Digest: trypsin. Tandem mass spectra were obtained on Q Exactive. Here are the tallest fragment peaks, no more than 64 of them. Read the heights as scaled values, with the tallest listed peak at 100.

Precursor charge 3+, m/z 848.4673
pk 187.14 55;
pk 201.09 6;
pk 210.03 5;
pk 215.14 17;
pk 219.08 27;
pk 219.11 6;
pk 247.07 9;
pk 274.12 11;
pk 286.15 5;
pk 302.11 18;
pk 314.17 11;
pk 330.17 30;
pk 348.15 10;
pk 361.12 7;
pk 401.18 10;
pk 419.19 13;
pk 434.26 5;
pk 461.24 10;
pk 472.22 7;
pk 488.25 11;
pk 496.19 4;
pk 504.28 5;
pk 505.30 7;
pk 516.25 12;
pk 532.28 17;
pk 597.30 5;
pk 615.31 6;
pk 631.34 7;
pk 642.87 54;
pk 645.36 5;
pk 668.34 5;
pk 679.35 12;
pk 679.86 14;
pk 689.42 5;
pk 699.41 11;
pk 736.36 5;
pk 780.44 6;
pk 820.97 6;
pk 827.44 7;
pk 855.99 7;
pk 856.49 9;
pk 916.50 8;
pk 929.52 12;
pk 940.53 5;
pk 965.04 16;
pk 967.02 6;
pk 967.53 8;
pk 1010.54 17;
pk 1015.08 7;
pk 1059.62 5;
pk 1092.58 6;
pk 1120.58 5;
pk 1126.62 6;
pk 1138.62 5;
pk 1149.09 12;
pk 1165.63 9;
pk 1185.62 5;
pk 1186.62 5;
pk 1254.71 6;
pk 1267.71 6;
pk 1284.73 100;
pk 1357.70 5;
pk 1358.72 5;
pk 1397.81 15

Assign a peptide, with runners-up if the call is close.
TIDWVAFAEIIPQNQKAIASSLK (confidence 99%)

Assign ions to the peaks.
y12 at 1284.73 | a2 at 187.14 | y12^2 at 642.87 | b3 at 330.17 | int(DW) at 302.11 | b2 at 215.14 | y18^2 at 965.04 | y13 at 1397.81 | int(AFAE) at 419.19 | y17^2 at 929.52 | b4 at 516.25 | y13^2 at 699.41 | int(DW-28) at 274.12 | a4 at 488.25 | int(AEI) at 314.17 | int(FAEI) at 461.24 | int(FAE) at 348.15 | int(DWV) at 401.18 | y16^2 13C at 856.49 | y5 at 505.30 | int(DWVA) at 472.22 | y16^2 at 855.99 | int(AE) at 201.09 | int(AF) at 219.11 | b5 at 615.31 | y12-17 at 1267.71 | b6-18 at 668.34 | y7 at 689.42 | y10 at 1059.62 | y4 at 434.26 | int(WV) at 286.15 | b5-18 at 597.30
Looks chimeric with: DMGGYSTTTDFIKSVIGHLQTKGS, charge 3, m/z 848.42; its peaks: b2 at 247.07 | b4 at 361.12 | y8 at 827.44 | y9 at 940.53 | y11 at 1126.62 | y12 at 1254.71